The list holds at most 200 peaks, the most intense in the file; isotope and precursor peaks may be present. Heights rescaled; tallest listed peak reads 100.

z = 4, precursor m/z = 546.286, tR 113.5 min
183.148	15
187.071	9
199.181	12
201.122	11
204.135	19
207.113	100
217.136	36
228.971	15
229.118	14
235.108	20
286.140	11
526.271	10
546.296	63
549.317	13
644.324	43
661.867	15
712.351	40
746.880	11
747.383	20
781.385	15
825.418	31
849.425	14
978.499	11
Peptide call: AYEVVKPLC[+57.0215]DLLHPDVEGK
Confidence: good, 90%
Alternative assignments: none in contention
Modifications: carbamidomethylation on C9
Elemental formula: C98H156N24O30S
Intensity explained: 46%
Bonds covered: 5 of 18
Species: Caenorhabditis elegans
Neutral mass: 2181.115 Da
Stretches of unproven order: A1-Y2, E3-K6, P7-L12, P14-E17, G18-K19
Ion assignments:
187.071  int EG
201.122  int EV-CO
204.135  y2
207.113  a2
229.118  int EV
235.108  b2
286.140  int VEG
644.324  y6
746.880  y13^2+
781.385  y7

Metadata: The sample under study is from Caenorhabditis elegans. Conditions of this sample: material: whole animals, neuronal proteins labelled by TurboID; genotype: pan-neuronal pkc-1(A160E) gain of function; pan-neuronal TurboID; time: young adult; extract: streptavidin-enriched proteins, total peptides. Proteins were subjected to digestion with trypsin. Instrument = Q Exactive HF; fragmentation = HCD.